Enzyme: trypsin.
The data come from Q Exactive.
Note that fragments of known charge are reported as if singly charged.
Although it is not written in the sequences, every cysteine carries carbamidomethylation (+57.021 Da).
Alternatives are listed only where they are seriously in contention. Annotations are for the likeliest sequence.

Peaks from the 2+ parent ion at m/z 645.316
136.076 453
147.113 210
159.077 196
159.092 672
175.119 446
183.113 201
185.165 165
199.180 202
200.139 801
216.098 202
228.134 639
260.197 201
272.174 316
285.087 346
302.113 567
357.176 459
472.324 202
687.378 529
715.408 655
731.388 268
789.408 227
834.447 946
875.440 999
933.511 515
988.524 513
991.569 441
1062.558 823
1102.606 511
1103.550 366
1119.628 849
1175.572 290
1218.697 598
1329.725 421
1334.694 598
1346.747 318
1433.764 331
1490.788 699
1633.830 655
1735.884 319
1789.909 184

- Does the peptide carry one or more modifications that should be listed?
  None.

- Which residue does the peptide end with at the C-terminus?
  Arginine, i.e. R.

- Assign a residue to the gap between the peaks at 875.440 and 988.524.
  For a gap of 113.084, the match is leucine or isoleucine (L/I), with residue mass 113.084.

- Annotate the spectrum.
  y1 = 175.119, y4 = 472.324, y7 = 715.408, y8 = 875.440, y9 = 988.524, y10 = 1103.550, b2 = 302.113, internal-GDAI = 357.176, imm. W = 159.092

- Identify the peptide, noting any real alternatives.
  WDICAGDAILR
Estimated confidence: 90%

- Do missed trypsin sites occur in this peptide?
  Missed sites: 0.